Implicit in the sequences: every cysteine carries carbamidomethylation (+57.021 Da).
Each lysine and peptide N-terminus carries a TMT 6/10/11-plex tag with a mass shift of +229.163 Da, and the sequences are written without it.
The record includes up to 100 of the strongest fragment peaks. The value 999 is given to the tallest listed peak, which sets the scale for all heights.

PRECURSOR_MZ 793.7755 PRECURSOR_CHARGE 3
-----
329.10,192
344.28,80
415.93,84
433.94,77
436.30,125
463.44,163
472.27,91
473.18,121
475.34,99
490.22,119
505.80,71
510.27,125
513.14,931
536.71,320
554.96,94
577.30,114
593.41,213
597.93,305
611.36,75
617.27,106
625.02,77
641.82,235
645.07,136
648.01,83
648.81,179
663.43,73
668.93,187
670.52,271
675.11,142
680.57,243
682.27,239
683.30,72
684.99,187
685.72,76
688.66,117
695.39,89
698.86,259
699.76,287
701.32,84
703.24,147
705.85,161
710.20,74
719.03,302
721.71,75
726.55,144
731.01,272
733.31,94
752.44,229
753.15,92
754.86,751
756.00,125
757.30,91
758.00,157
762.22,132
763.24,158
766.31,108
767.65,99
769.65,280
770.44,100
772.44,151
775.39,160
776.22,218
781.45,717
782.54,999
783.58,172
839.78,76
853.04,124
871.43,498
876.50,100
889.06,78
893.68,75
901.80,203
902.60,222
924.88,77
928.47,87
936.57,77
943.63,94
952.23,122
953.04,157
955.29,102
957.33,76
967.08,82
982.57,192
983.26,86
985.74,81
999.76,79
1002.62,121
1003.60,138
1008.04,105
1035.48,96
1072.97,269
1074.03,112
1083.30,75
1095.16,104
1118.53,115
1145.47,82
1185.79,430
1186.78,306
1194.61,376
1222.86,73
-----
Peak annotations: y5 513.14; y9 871.43; y12 +PLL 1194.61; y12^2+ 597.93; y14^2+ +EL 719.03; y15^2+ +L 775.39; b6 943.63; b8 +EL 1185.79; b11^2+ +PLL 754.86; b14^2+ +ADG 876.50; y6-NH3 611.36; b12-H2O^2+ 781.45; y19^2+ or b16^2+ 982.57; b8 iso1 1186.78
Peptide matches: {"WVTLTLELPLLADGDPSPGR": "fairly high"}
PTMs: only the fixed ones | Monoisotopic mass: 2378.3049 Da | Error: -0.1 ppm | Matched intensity: 30% | Protein match: Calcineurin-like phosphoesterase domain-containing protein (PAPYR_4407, A0ABQ8UKA7) | Position in protein: 286-305 | Protein's organism: Paratrimastix pyriformis | Precursor neutral mass: 2378.305 Da | Residues whose order the peaks leave open: W1-T5, E7-L8, P9-L11, A12-G14, P16-R20

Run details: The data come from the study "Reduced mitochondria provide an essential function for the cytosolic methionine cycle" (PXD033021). The sample derives from Paratrimastix pyriformis. Recorded for this sample: material: cells; tmt channels: differential centrifugation subcellular fractions (LOPIT). enzyme=trypsin. Fragmentation by CID; spectra measured on Orbitrap Fusion. Fragments were measured at unit resolution, so match them within 0.5 m/z.